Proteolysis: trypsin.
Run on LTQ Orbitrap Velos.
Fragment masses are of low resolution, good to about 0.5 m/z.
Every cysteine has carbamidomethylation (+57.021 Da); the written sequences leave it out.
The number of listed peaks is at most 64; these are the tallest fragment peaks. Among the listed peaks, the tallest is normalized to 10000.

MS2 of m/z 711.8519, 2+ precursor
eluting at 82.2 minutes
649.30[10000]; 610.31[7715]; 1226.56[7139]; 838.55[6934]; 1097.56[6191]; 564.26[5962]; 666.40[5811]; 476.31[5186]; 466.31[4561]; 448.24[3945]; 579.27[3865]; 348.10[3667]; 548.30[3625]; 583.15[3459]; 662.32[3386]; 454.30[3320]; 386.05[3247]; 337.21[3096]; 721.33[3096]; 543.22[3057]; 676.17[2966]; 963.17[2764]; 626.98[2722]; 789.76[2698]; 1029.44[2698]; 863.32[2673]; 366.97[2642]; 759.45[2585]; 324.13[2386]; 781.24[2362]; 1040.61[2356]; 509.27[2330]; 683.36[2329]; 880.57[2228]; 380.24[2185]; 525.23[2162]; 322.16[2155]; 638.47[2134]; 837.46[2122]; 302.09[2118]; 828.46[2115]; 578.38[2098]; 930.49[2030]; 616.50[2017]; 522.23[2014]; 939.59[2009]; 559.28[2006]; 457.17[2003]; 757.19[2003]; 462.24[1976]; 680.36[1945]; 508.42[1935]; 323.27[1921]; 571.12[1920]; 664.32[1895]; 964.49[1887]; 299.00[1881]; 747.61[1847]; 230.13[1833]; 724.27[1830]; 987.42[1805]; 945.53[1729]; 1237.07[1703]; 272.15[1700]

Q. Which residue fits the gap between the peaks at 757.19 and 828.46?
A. A residue mass of 71.04, that of alanine (A), matches the observed gap of 71.27.

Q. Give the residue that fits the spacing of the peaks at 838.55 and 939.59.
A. Taking the difference yields 101.04, in agreement with threonine (T), residue mass 101.05.

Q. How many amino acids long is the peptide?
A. The peptide is 14 residues long.

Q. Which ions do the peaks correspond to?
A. y2 322.16, b5-H2O 466.31, y4 508.42, y5-NH3 578.38, y13++ 662.32, y6 666.40, b8 757.19, y7 781.24, b9 828.46, y8 838.55, y9 939.59, y10 1040.61, y11 1097.56, y12 1226.56

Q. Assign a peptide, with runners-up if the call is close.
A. VPEGTTGDASSVFR - almost certain

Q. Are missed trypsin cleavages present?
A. No missed sites.

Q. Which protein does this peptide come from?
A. UBA-like domain family protein (CGC21_27720, A0A3Q8IH33), residues 331 to 344; it is shared, with other genes numbering 1.

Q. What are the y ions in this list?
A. y2, y4, y6, y7, y8, y9, y10, y11, y12 and y13.